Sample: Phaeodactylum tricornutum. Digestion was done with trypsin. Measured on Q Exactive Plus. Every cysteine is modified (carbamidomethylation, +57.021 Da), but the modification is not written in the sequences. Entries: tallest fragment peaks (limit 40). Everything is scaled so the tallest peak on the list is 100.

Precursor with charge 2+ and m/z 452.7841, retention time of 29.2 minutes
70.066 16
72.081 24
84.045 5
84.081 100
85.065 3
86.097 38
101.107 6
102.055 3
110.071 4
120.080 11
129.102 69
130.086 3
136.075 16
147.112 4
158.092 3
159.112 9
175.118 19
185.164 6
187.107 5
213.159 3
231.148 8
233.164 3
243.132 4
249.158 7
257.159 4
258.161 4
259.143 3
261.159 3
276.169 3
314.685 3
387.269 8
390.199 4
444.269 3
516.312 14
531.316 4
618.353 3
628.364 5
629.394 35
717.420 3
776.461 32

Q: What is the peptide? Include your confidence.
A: {"KFIELVR": "very strong"}

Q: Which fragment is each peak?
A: 84.081 -> imm(K-NH3) | 86.097 -> imm(L/I) | 629.394 -> y5 | 776.461 -> y6 | 72.081 -> imm(V) | 175.118 -> y1 | 516.312 -> y4 | 120.080 -> imm(F) | 387.269 -> y3 | 185.164 -> internal-LV-CO | 101.107 -> a1 | 84.045 -> imm(E-H2O) | 390.199 -> internal-FIE | 243.132 -> internal-IE | 258.161 -> b2-H2O | 257.159 -> y2-NH3 | 158.092 -> y1-NH3 | 213.159 -> internal-LV | 233.164 -> internal-FI-CO | 102.055 -> imm(E) | 261.159 -> internal-FI | 259.143 -> b2-NH3 | 444.269 -> precursor-NH3^2 | 276.169 -> b2